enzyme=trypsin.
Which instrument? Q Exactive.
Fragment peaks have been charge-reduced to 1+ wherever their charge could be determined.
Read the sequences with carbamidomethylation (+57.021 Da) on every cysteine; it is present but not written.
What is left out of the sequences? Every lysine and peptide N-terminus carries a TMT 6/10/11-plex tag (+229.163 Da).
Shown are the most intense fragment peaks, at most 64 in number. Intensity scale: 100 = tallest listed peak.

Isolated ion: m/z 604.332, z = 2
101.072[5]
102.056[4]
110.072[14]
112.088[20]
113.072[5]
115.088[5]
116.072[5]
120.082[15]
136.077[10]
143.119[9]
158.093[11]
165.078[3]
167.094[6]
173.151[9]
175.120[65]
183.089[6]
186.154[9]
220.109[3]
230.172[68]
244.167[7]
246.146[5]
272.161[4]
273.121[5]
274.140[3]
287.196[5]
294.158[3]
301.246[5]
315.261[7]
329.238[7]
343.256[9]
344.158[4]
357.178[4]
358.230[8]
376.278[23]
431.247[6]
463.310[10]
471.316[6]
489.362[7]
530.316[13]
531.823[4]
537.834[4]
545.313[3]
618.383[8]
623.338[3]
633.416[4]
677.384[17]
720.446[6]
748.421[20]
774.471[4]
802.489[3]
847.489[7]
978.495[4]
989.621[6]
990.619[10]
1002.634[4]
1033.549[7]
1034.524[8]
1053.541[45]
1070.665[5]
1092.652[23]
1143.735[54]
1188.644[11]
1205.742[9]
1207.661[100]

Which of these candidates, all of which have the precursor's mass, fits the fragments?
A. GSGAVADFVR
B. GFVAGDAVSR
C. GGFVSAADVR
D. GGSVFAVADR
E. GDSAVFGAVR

GGSVFAVADR, choice D.

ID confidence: probable, 90%
What each peak is: 112.088 is imm(R-NH3), 120.082 is imm(F), 158.093 is y1-NH3, 175.120 is y1, 230.172 is whole tag, 273.121 is y2-NH3, 287.196 is b1, 344.158 is y3-NH3, 357.178 is AVAD internal, 431.247 is b3, 530.316 is b4, 677.384 is b5, 748.421 is b6, 847.489 is b7, 1033.549 is b9, 1207.661 is prec